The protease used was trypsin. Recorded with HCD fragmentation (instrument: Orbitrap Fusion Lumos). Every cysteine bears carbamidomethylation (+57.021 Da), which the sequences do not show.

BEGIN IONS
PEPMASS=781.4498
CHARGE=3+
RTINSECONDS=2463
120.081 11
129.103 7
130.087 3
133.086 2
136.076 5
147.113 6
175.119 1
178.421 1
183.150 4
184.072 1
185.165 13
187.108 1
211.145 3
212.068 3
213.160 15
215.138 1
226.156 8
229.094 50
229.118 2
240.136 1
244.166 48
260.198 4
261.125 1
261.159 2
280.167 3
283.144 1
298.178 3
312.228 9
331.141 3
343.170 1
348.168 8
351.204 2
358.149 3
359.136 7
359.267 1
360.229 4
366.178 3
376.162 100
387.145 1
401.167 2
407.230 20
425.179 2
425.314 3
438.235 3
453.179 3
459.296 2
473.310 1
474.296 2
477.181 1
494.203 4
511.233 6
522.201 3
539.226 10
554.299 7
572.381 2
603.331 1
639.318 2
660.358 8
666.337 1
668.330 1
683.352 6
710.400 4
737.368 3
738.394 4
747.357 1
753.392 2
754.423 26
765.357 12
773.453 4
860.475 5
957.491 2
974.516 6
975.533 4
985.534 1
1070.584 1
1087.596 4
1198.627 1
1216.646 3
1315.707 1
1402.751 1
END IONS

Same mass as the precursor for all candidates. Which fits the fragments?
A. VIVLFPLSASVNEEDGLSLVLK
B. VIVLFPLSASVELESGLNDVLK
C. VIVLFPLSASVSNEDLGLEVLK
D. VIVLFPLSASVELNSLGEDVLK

VIVLFPLSASVELNSLGEDVLK (D).

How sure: 99%
Fragment annotation: 147.113 [y1] | 260.198 [y2] | 359.267 [y3] | 474.296 [y4] | 603.331 [y5] | 660.358 [y6] | 773.453 [y7] | 860.475 [y8] | 974.516 [y9] | 1087.596 [y10] | 1216.646 [y11] | 1315.707 [y12] | 1402.751 [y13] | 213.160 [b2] | 312.228 [b3] | 425.314 [b4] | 572.381 [b5] | 129.103 [y1-H2O] | 130.087 [y1-NH3] | 957.491 [y9-NH3] | 1070.584 [y10-NH3] | 1198.627 [y11-H2O] | 185.165 [a2] | 280.167 [int(PLS-H2O)] | 298.178 [int(PLS)] | 360.229 [int(VLF)] | 401.167 [int(GEDV)] | 473.310 [int(IVLF)] | 120.081 [F immonium]